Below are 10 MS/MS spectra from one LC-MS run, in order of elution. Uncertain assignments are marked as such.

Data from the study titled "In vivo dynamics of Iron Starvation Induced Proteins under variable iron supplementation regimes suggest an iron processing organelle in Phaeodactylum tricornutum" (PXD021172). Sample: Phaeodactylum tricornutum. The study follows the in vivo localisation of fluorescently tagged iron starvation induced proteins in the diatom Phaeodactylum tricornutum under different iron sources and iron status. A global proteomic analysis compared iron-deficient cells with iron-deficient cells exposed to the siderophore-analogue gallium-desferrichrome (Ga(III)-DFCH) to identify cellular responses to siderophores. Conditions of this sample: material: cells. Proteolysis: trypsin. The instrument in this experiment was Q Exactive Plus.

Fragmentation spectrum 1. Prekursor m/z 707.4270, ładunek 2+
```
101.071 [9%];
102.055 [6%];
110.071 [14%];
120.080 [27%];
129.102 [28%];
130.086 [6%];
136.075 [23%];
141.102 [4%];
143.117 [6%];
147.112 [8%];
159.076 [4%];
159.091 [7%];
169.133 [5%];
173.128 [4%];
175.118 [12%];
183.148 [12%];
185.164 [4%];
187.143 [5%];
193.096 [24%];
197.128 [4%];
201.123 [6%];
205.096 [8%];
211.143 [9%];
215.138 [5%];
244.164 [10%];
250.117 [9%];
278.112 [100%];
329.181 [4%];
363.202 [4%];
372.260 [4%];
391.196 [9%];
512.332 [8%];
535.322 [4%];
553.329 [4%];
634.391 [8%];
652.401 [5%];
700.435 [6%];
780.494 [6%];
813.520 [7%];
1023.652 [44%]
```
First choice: (+57.02)-YGIPLLGATVKPK (prob. 65%)
Fragment matches:
y1	147.112
y2	244.164
y3	372.260
y7	700.435
y8	813.520
y10	1023.652
y10^2+	512.332
b2	278.112
b3	391.196
y1-18	129.102
y1-17	130.086
a1	193.096
a2	250.117
a3	363.202
internal TV-28	173.128
internal IP-28	183.148
internal TV	201.123
internal IP	211.143
internal GATV	329.181
internal PLLGAT	553.329
imm Y	136.075

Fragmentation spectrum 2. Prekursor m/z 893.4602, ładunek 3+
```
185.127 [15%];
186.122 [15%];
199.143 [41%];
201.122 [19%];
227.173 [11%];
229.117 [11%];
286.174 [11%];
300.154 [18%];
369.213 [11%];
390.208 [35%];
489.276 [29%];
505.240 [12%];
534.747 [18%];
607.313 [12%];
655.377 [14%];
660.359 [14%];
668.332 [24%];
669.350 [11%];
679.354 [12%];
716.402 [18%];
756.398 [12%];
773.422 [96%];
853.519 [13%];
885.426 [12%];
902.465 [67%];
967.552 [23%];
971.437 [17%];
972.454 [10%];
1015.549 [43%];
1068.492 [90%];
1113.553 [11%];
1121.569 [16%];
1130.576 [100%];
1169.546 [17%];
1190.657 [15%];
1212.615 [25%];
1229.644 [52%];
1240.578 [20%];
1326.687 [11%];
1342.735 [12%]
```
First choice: AIDLDQAKIEDLLATPSTDTFSSAR (prob. 90%)
Mods: none | Backbone bonds with an ion: 8 of 24 | Cleavage: one end was not made by the enzyme
Fragment matches:
y6	668.332
y9	971.437
y10	1068.492
y10^2+	534.747
y11	1169.546
y12	1240.578
b2	185.127
b3	300.154
b11	1212.615
b21-17^2+	1121.569
internal LAT	286.174

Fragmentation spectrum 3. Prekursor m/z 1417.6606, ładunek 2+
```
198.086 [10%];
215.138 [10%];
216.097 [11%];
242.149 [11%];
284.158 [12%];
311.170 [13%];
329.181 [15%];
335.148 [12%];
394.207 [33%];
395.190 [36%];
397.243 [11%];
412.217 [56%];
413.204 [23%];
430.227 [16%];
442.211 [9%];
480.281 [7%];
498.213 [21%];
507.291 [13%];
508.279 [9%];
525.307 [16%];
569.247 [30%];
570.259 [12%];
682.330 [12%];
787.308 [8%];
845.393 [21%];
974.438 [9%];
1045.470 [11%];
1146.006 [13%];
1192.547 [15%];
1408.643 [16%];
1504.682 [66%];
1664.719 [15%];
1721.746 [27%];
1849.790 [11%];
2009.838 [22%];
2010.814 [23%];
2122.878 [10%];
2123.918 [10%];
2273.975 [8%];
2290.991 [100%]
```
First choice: QSITIPALC(+57.02)QGC(+57.02)PSQFAEYLAYC(+57.02)R at M+1 (prob. 99%)
Mods: carbamidomethylation on C9, carbamidomethylation on C12 and carbamidomethylation on C23 | Backbone bonds with an ion: 17 of 23
Fragment matches:
y2	335.148
y3	498.213
y4	569.247
y5	682.330
y6	845.393
y7	974.438
y8	1045.470
y9	1192.547
y12	1504.682
y13	1664.719
y14	1721.746
y15	1849.790
y16	2009.838
y19	2290.991
y19^2+	1146.006
b2	216.097
b3	329.181
b4	430.227
y19-17	2273.975
b2-18	198.086
b3-18	311.170
b4-18	412.217
b4-17	413.204
b5-18	525.307
parent-17^2+	1408.643
internal IT	215.138
internal PALC(+57.02)	442.211

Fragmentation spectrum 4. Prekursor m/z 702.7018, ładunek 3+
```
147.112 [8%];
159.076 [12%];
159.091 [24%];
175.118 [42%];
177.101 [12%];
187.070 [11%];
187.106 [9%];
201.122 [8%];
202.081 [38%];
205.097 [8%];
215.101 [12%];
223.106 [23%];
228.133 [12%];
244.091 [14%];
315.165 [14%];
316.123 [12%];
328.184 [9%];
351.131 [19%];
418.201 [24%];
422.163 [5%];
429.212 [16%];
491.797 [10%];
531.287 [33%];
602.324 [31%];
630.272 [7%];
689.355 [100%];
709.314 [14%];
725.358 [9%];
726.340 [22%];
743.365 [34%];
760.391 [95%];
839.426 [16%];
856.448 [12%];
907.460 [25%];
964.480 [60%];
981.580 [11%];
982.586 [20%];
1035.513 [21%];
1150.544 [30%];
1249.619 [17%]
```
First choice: NSNLSNLLVDAGFASALNER at M+1 (prob. 90%)
Mods: none | Backbone bonds with an ion: 15 of 19
Fragment matches:
y1	175.118
y3	418.201
y4	531.287
y5	602.324
y6	689.355
y7	760.391
y8	907.460
y9	964.480
y10	1035.513
y11	1150.544
y12	1249.619
b2	202.081
b3	316.123
b4	429.212
b7	743.365
b8	856.448
b7-18	725.358
b7-17	726.340
b8-17	839.426
internal AS	159.076
internal GF-28	177.101
internal DA	187.070
internal VD-28	187.106
internal LS	201.122
internal GF	205.097
internal VD	215.101
internal NL	228.133
internal NE	244.091
internal SNL	315.165
internal LVD	328.184

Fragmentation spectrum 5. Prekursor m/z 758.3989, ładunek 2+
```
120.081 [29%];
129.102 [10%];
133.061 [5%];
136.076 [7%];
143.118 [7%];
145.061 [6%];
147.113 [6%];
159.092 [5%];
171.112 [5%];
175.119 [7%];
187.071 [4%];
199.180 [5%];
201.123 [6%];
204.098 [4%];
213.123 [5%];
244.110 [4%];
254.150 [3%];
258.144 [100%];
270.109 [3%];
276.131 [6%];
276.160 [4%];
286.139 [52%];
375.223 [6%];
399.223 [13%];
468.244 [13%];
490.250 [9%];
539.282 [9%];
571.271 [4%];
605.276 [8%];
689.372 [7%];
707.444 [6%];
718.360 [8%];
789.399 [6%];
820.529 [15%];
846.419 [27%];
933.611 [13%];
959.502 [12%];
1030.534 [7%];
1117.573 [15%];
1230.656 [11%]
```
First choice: (+57.02)-DILSAIGALDDVEK (prob. 60%); alternatively D(+57.02)ILSAIGALDDVEK (prob. 15%)
Localization is not certain.
Fragment matches (best match):
y1	147.113
y3	375.223
y4	490.250
y5	605.276
y6	718.360
y7	789.399
y8	846.419
y9	959.502
y10	1030.534
y11	1117.573
y12	1230.656
b2	286.139
b3	399.223
y1-18	129.102
b4-18	468.244
b5-18	539.282
a1	145.061
a2	258.144
internal IG-28	143.118
internal IG	171.112
internal LS	201.123

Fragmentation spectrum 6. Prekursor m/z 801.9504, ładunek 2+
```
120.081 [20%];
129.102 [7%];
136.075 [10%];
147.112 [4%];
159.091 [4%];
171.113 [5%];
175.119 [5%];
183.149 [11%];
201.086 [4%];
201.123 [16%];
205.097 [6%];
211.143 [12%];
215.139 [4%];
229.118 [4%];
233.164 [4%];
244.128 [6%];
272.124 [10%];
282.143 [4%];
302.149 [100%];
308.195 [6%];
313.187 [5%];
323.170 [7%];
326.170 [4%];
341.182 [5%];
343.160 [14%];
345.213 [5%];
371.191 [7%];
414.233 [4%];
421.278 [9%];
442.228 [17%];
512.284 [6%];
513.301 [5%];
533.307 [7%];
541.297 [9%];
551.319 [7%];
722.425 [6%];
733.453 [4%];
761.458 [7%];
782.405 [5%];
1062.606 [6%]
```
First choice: VAAEAVPGSVPLPLPW (prob. 99%)
Mods: none | Backbone bonds with an ion: 9 of 15 | Cleavage: one end was not made by the enzyme
Fragment matches:
y1	205.097
y2	302.149
y4	512.284
y6	722.425
y10	1062.606
b2	171.113
b4	371.191
b5	442.228
b6	541.297
b9	782.405
a5	414.233
a6	513.301
internal PL-28	183.149
internal AE	201.086
internal PL	211.143
internal GSV	244.128
internal AAE	272.124
internal PLP	308.195
internal VPGS	341.182
internal AAEA	343.160
internal PLPL	421.278
internal PGSVPL	551.319
imm W	159.091

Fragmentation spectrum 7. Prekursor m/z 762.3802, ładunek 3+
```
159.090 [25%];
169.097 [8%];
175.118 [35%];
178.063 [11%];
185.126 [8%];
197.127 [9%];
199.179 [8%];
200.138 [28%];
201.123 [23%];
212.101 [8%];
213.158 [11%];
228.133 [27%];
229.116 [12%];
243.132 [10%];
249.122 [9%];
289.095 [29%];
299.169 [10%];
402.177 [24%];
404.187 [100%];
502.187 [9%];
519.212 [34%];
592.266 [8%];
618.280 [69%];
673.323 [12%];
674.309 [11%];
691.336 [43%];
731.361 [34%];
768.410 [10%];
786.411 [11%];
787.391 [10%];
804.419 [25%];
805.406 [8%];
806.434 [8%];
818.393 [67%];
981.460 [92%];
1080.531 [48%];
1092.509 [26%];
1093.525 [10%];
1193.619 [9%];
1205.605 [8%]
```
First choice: FTNTQVIC(+57.02)QIVYSLVDGD(+57.02)R (prob. 70%)
Fragment matches:
y1	175.118
y3	404.187
y4	519.212
y5	618.280
y6	731.361
y7	818.393
y8	981.460
y9	1080.531
y10	1193.619
b2	249.122
b5	592.266
b6	691.336
b7	804.419
b9	1092.509
b10	1205.605
y4-17	502.187
b6-18	673.323
b6-17	674.309
b7-18	786.411
b7-17	787.391
internal QV-28	200.138
internal SL	201.123
internal VI	213.158
internal QV	228.133
internal C(+57.02)Q	289.095
internal IC(+57.02)Q	402.177

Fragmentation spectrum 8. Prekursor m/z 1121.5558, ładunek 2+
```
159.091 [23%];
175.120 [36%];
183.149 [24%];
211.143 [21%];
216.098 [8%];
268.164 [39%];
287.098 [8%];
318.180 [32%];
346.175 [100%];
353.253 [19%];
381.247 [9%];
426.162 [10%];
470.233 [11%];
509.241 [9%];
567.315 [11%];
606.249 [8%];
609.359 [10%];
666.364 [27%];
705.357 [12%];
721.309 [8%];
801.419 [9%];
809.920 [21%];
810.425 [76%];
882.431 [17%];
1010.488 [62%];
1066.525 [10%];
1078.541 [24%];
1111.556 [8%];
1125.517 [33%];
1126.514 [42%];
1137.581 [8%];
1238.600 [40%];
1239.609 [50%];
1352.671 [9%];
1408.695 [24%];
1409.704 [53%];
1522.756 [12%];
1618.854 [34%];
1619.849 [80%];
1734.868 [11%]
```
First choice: (+27.99)-LGFYDPLGLLDGASESKFER (prob. 80%)
Fragment matches:
y1	175.120
y5	666.364
y7	882.431
y9	1010.488
y10	1125.517
y11	1238.600
y13	1408.695
y15	1618.854
y15^2+	809.920
b3	346.175
b4	509.241
b6	721.309
y15-17^2+	801.419
b5-18	606.249
a3	318.180
internal PL-28	183.149
internal PL	211.143
internal GAS	216.098
internal PLG	268.164
internal PLGL	381.247
internal FYD	426.162
internal PLGLLD	609.359
y10 M+1	1126.514
y11 M+1	1239.609

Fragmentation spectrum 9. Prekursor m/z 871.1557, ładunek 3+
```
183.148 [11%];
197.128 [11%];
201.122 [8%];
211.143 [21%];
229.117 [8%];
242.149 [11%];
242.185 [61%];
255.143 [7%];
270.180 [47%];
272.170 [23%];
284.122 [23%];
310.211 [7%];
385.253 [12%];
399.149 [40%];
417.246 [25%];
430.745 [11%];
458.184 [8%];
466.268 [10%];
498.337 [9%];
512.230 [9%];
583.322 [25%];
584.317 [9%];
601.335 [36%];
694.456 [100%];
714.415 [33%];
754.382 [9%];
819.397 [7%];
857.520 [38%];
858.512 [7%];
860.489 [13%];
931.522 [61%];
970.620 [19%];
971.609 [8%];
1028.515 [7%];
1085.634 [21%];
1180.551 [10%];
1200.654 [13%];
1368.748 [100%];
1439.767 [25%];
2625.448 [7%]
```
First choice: (+57.02)-VLFTTLQALQAPADDLYPVLLPR (prob. 70%)
Fragment matches:
y2	272.170
y3	385.253
y4	498.337
y6	694.456
y7	857.520
y9	1085.634
y10	1200.654
y12	1368.748
y13	1439.767
b2	270.180
b3	417.246
b7	860.489
b8	931.522
y2-17	255.143
b5-18	601.335
b6-18	714.415
a2	242.185
internal LP-28	183.148
internal PV	197.128
internal DL-28	201.122
internal LP	211.143
internal DL	229.117
internal LQ	242.149
internal PAD	284.122
internal PVL	310.211
internal PADD	399.149
internal PADDL	512.230

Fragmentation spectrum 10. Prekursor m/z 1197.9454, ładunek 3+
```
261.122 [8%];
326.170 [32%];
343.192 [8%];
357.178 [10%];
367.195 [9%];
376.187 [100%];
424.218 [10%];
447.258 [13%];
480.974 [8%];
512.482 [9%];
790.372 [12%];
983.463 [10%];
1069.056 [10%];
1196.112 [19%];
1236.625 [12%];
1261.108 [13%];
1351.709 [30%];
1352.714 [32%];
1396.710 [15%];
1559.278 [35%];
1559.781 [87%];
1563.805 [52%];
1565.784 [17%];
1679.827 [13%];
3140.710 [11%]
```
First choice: LDFVPEVSALEQETIQIDPDTRDLLESLGYGK at M+1 (prob. 35%); alternatively LDFVPEVSALEQETIQ(+0.98)IDPDTRDLLESLGYGK (prob. 10%); alternatively LDFVPEVSALEQ(+0.98)ETIQIDPDTRDLLESLGYGK (prob. 10%)
Deamidation and a 13C precursor both add about 1 Da.
Fragment matches (best match):
y3	367.195
y4	424.218
y12	1351.709
y14	1563.805
y21^2+	1196.112
y24^2+	1352.714
b3	376.187
internal VPE	326.170
internal QID	357.178